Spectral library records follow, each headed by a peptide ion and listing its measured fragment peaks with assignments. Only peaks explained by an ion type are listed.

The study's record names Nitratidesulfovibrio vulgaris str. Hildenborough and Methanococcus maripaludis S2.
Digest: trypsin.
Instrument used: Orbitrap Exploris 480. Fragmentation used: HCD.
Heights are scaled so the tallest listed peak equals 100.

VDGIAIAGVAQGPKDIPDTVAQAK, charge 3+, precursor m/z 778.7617
• 1339.733,"12" "y13"
• 1282.709,"7" "y12"
• 1118.109,"7" "y23²⁺"
• 1060.606,"13" "y22²⁺"
• 975.542,"100" "y20²⁺"
• 940.023,"56" "y19²⁺"
• 883.482,"84" "y18²⁺"
• 847.962,"51" "y17²⁺"
• 829.440,"19" "y8"
• 769.925,"16" "y15²⁺"
• 761.406,"19" "y15-NH3²⁺"
• 617.359,"6" "y6"
• 456.246,"18" "b5"
• 428.251,"7" "a5"
• 417.251,"11" "y4"
• 385.211,"9" "b4"
• 358.180,"6" "y7-NH3²⁺"
• 286.142,"13" "int. DGI"
• 272.125,"41" "b3"
• 242.151,"8" "int. GIA"
• 215.103,"14" "b2"
• 187.108,"7" "a2"
• 185.130,"6" "int. IA"
• 171.114,"9" "int. GI"
• 147.114,"6" "y1"
• 143.118,"12" "int. GI-CO"
• 129.103,"12" "y1-H2O"
Match confidence: 99%

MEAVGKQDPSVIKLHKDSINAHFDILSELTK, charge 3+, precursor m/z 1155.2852
• 1517.329,"28" "y27²⁺"
• 1425.269,"28" "y25²⁺ isotope"
• 1424.769,"14" "y25²⁺"
• 1416.264,"15" "y25-NH3²⁺"
• 1387.738,"14" "y12"
• 1360.741,"20" "y24²⁺"
• 1303.227,"100" "y23²⁺"
• 1294.234,"9" "y23-H2O²⁺"
• 1273.679,"11" "y11"
• 1202.637,"10" "y10"
• 1200.134,"8" "b22²⁺"
• 1149.611,"66" "precursor-NH3³⁺"
• 1149.270,"25" "precursor-H2O³⁺"
• 1131.611,"13" "b21²⁺"
• 1105.120,"9" "y19²⁺"
• 1096.583,"10" "y19-NH3²⁺"
• 1096.096,"7" "b20²⁺"
• 1068.589,"23" "y29³⁺"
• 1065.565,"13" "y9"
• 1044.914,"12" "y28³⁺"
• 1039.044,"10" "b19²⁺"
• 984.513,"18" "y17²⁺"
• 938.997,"13" "b17²⁺"
• 881.488,"17" "b16²⁺"
• 859.399,"84" "b8"
• 817.434,"10" "b15²⁺"
• 803.483,"17" "y7"
• 744.373,"14" "b7"
• 690.411,"10" "y6"
• 616.312,"10" "b6"
• 577.320,"17" "y5"
• 431.196,"16" "b4"
• 429.209,"8" "int. GKQD"
• 403.201,"17" "a4"
• 361.246,"9" "y3"
• 332.128,"54" "b3"
• 261.090,"16" "b2"
• 248.160,"12" "y2"
• 186.123,"9" "int. GK"
• 129.102,"16" "y1-H2O"
Match confidence: 99%

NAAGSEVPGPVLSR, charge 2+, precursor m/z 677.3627
• 1168.637,"14" "y12"
• 1150.627,"1" "y12-H2O"
• 1097.599,"29" "y11"
• 1079.586,"2" "y11-H2O"
• 1040.577,"9" "y10"
• 953.546,"10" "y9"
• 824.503,"15" "y8"
• 725.433,"100" "y7"
• 708.409,"3" "y7-NH3"
• 629.287,"4" "b7"
• 628.380,"4" "y6"
• 612.265,"3" "b7-NH3"
• 611.279,"3" "b7-H2O"
• 601.295,"2" "a7"
• 571.360,"2" "y5"
• 530.222,"5" "b6"
• 513.195,"3" "b6-NH3"
• 512.212,"4" "b6-H2O"
• 401.179,"2" "b5"
• 384.153,"2" "b5-NH3"
• 383.167,"2" "b5-H2O"
• 375.237,"2" "y3"
• 373.173,"1" "int. GSEV"
• 363.220,"2" "y7²⁺"
• 345.139,"2" "int. AGSE"
• 314.147,"3" "b4"
• 297.120,"1" "b4-NH3"
• 274.105,"1" "int. GSE"
• 262.153,"2" "y2"
• 257.126,"9" "b3"
• 240.099,"3" "b3-NH3"
• 239.115,"2" "b3-H2O"
• 229.132,"1" "a3"
• 186.088,"17" "b2"
• 175.120,"2" "y1"
• 169.062,"1" "b2-NH3"
• 158.093,"10" "a2"
Match confidence: 99%

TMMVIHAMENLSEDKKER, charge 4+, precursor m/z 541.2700
• 891.459,"21" "y7"
• 850.425,"22" "y14²⁺"
• 804.423,"14" "y6"
• 793.887,"52" "y13²⁺"
• 725.359,"59" "y12²⁺"
• 716.839,"10" "y12-NH3²⁺"
• 689.835,"25" "y11²⁺"
• 687.675,"17" "y17³⁺"
• 643.992,"89" "y16³⁺"
• 624.313,"54" "y10²⁺"
• 600.311,"23" "y15³⁺"
• 567.288,"30" "y14³⁺"
• 529.593,"56" "y13³⁺"
• 338.193,"10" "y5²⁺"
• 280.679,"10" "y4²⁺"
• 233.096,"22" "b2"
• 205.101,"73" "a2"
• 175.119,"11" "y1"
• 110.072,"100" "H immonium"
• 104.053,"12" "M immonium"
Match confidence: 99%